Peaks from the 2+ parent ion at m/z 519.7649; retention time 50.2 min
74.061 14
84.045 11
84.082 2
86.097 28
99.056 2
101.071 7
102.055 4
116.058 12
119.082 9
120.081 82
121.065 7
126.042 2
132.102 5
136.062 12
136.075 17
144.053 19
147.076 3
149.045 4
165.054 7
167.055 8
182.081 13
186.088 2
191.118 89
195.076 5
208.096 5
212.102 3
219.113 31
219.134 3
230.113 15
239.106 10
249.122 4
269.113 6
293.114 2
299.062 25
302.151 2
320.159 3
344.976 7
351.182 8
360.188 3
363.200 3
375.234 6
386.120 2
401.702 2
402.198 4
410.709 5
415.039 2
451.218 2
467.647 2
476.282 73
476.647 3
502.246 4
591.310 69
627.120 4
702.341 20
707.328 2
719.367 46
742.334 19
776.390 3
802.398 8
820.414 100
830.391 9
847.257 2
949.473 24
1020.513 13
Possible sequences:
1. AFTQDTRSL (confident)
PTMs: none
Chemical formula: C44H71N13O16
Calculated mass: 1037.5142 Da
Mass error: +1.0 ppm
Cleavages seen: 7 of 8
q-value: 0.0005
Organism: Homo sapiens
Order taken from the database: A1-F2
Fragment assignments: [(132.10, "y1"), (219.13, "y2"), (375.23, "y3"), (476.28, "y4"), (591.31, "y5"), (719.37, "y6"), (360.19, "y6++"), (820.41, "y7"), (410.71, "y7++"), (219.11, "b2"), (320.16, "b3"), (702.34, "y6-NH3"), (351.18, "y6-H2O++"), (402.20, "y7-NH3++"), (949.47, "y8-H2O"), (302.15, "b3-H2O"), (191.12, "a2"), (212.10, "internal TQ-H2O"), (230.11, "internal TQ"), (249.12, "internal FT"), (74.06, "Imm-T"), (84.05, "Imm-Q-NH3"), (86.10, "Imm-L/I"), (101.07, "Imm-Q"), (120.08, "Imm-F")]

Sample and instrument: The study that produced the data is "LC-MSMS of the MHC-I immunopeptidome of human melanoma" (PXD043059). Sample: Homo sapiens. Experimental condition: extract: MHC class I immunoprecipitated peptides. There was no protease digestion in this experiment. Instrument used: orbitrap.